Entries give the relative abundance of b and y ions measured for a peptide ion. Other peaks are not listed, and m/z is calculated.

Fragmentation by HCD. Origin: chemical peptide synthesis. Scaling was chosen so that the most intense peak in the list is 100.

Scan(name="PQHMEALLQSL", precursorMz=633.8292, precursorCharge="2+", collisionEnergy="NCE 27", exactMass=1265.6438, MZ=[110.071,132.102,219.134,226.119,347.193,347.652,363.178,404.195,460.277,460.737,494.218,524.766,568.282,573.361,623.261,644.398,694.298,807.382,920.466,1048.524,1135.556], ab=[2,18,50,3,20,10,6,28,6,26,7,33,21,2,15,1,34,100,82,32,4], ion=["imm H","y1","y2","b2","y3","b6^2","b3","b7^2","y4","b8^2","b4","b9^2","b10^2","y5","b5","y6","b6","b7","b8","b9","b10"])

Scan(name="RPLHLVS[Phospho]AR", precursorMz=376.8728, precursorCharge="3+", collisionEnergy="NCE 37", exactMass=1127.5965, MZ=[175.119,246.156,252.656,254.161,309.198,367.245,504.304,617.388], ab=[50,16,21,22,4,100,77,4], ion=["y1","y2","b4^2","b2","b5^2","b3","b4","b5"])

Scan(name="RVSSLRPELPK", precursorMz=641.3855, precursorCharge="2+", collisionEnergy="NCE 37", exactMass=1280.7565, MZ=[147.113,244.166,350.217,357.250,463.264,519.806,543.325,568.333,583.345,699.426,1026.594,1125.663,1135.658], ab=[39,100,15,13,97,18,12,7,21,11,33,23,6], ion=["y1","y2","b6^2","y3","b8^2","b9^2","b5","b10^2","y5","b6","y9","y10","b10"])

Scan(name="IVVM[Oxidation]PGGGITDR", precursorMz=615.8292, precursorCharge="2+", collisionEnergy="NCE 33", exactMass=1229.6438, MZ=[175.119,213.160,312.228,386.701,391.194,459.264,460.219,509.753,561.299,618.321,675.342,772.395,919.430,1018.499], ab=[9,26,18,13,2,6,7,1,1,3,7,100,10,10], ion=["y1","b2","b3","y8^2","y3","b4","y9^2","y10^2","y5","y6","y7","y8","y9","y10"])

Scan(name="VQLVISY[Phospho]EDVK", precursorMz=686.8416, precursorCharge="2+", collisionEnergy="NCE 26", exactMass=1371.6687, MZ=[147.113,228.134,246.181,341.218,361.208,440.287,467.202,490.251,553.371,573.278,637.307,640.403,733.280,820.312,933.396,1032.465,1145.549], ab=[6,100,8,75,2,27,4,3,6,3,5,1,12,51,98,58,84], ion=["y1","b2","y2","b3","y3","b4","y7^2","y4","b5","y9^2","y10^2","b6","y5","y6","y7","y8","y9"])

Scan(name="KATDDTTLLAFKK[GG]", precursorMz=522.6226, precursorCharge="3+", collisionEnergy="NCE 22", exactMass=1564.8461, MZ=[261.156,304.182,360.724,367.172,389.251,417.266,423.714,480.256,515.774,536.319,607.356,632.289,720.440,733.336,833.524,846.420,959.504,1030.542], ab=[5,6,17,3,7,8,12,24,10,51,100,6,58,49,7,85,12,4], ion=["y1","y4^2","y5^2","b7^2","y2","y6^2","b8^2","b9^2","b10^2","y3","y4","b6","y5","b7","y6","b8","b9","b10"])